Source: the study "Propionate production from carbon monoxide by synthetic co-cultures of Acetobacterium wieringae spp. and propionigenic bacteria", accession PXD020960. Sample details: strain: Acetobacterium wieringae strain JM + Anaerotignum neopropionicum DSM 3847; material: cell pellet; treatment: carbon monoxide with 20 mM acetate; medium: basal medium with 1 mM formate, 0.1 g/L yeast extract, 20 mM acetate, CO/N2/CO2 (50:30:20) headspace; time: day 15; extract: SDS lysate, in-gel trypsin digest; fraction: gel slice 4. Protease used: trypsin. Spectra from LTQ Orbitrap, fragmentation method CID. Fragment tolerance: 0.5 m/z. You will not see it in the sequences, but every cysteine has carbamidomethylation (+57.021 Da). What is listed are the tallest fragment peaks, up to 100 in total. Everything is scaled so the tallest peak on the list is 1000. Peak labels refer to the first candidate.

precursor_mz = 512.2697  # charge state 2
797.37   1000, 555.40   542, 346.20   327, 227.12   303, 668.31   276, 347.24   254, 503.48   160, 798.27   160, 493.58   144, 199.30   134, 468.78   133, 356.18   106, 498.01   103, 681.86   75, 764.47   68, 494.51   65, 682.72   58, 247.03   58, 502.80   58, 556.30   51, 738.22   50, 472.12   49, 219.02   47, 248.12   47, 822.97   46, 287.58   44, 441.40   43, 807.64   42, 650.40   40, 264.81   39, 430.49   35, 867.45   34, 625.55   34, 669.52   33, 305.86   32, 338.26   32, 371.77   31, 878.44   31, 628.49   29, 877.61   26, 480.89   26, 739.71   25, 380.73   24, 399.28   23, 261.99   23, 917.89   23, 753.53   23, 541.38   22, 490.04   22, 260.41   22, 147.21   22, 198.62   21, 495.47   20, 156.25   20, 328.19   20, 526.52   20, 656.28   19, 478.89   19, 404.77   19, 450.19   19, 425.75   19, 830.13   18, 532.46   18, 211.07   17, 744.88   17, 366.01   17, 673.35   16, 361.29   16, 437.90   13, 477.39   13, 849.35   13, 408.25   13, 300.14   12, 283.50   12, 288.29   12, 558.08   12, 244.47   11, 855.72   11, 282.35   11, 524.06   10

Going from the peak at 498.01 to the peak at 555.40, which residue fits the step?
The gap is 57.39, which matches glycine (G), residue mass 57.02.

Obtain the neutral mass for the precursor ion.
The calculation (m/z − 1.00728) × 2 returns 1022.525 Da.

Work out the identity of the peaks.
{"199.30": "a2", "227.12": "b2", "328.19": "a3", "356.18": "b3", "498.01": "y3", "503.48": "prec-H2O^2+", "555.40": "y4", "556.30": "y4 isotope", "668.31": "y5", "797.37": "y6", "798.27": "y6 isotope"}

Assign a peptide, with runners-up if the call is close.
1. LIEIGCYR (99%)

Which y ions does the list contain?
y3, y4, y5 and y6.